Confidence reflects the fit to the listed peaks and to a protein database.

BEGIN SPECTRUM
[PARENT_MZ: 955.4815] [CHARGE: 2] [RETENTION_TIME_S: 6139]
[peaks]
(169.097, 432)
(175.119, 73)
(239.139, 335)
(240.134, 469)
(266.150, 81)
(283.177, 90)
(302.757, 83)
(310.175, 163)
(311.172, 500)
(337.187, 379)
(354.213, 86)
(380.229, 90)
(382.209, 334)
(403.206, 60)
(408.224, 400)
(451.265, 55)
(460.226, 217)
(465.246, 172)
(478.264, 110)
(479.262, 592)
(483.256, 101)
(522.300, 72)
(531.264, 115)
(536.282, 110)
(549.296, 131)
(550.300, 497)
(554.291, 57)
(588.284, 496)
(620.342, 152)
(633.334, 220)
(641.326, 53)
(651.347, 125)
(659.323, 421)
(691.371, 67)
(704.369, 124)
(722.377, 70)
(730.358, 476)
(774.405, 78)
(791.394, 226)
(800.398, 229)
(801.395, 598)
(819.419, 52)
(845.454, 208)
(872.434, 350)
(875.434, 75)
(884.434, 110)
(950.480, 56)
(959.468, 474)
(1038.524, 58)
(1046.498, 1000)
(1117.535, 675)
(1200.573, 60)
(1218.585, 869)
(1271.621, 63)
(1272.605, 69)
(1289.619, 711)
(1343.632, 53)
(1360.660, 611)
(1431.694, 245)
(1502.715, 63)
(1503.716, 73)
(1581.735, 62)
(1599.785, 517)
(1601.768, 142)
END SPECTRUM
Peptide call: AAPAPAAAATASSAAAAGAGGGNR (99%)
PTMs: none
Chemical formula: C77H128N28O29
Intensity explained: 82%
Source protein: Eukaryotic translation initiation factor 3 subunit A (CHLRE_13g564250v5, A0A2K3CZ51)
Position in protein: 869-892
Taxon: Chlamydomonas reinhardtii
Precursor neutral mass: 1908.948 Da
Order not shown by the fragments: G21-N23
Explained peaks: y1+ (175.12); y4+ (403.21); y5+ (460.23); y6+ (531.26); y7+ (588.28); y8+ (659.32); y9+ (730.36); y10+ (801.40); y11+ (872.43); y12+ (959.47); y13+ (1046.50); y14+ (1117.54); y15+ (1218.59); y16+ (1289.62); y17+ (1360.66); y18+ (1431.69); y20+ (1599.79); y20++ (800.40); y22++ (884.43); b3+ (240.13); b4+ (311.17); b5+ (408.22); b6+ (479.26); b7+ (550.30); b13+ (1038.52); y15-H2O+ (1200.57); y16-H2O+ (1271.62); y16-NH3+ (1272.61); y17-NH3+ (1343.63); y20-H2O++ (791.39); y22-H2O++ (875.43); a4+ (283.18); a5+ (380.23); a6+ (451.27); a7+ (522.30); AP internal (169.10); PAP internal (266.15); APAP internal (337.19); PAAAA internal (382.21); PAAAAT internal (483.26)

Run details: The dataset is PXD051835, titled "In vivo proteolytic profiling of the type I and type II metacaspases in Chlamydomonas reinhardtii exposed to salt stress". The biological material was derived from Chlamydomonas reinhardtii. Sample conditions: material: cells; extract: N-terminal peptides enriched by strong cation exchange; mix: wild type (light label) and metacaspase mutant (heavy label). The proteins underwent trypsin digestion. Note that the data were acquired on Q Exactive HF with HCD fragmentation.